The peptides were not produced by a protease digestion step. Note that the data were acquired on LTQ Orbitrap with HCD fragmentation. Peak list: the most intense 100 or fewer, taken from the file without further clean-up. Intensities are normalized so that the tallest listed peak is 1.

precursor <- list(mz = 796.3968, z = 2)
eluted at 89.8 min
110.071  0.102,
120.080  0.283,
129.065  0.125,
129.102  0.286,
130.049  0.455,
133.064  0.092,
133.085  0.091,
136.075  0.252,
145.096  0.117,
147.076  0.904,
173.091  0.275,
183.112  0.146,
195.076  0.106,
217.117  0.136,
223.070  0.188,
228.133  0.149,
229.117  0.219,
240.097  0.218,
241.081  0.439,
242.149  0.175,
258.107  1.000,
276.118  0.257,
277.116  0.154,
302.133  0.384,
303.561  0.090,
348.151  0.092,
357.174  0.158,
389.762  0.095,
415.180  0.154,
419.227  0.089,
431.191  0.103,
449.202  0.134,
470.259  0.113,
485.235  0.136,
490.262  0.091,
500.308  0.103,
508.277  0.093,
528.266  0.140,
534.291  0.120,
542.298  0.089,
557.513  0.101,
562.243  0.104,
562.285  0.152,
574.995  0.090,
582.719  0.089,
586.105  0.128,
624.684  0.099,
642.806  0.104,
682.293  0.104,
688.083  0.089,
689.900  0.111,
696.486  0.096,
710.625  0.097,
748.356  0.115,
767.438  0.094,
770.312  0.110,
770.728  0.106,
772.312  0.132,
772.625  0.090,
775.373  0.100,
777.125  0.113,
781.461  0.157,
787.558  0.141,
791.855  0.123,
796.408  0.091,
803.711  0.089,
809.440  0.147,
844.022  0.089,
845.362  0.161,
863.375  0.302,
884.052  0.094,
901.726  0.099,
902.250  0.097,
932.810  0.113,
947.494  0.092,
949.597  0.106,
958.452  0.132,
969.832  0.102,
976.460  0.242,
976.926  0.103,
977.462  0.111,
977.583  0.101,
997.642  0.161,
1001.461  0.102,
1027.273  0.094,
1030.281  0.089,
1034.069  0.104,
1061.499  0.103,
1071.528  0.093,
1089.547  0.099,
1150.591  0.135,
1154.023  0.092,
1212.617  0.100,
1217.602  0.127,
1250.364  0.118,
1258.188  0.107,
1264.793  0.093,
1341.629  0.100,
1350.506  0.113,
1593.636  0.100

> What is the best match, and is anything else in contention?
TAEFLGEDLLQVEQ
Assignment confidence: 0.99

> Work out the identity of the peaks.
258.107: y2-H2O
147.076: y1
130.049: y1-NH3
302.133: b3
863.375: b8
120.080: imm F
173.091: b2
276.118: y2
976.460: b9
845.362: b8-H2O
357.174: y3-H2O
415.180: internal LGED
562.285: b5
485.235: y4-H2O
449.202: b4
958.452: b9-H2O
1217.602: b11
129.065: y1-H2O
534.291: a5
145.096: a2
470.259: internal DLLQ
977.462: b9 iso1
431.191: b4-H2O
1089.547: b10
1071.528: b10-H2O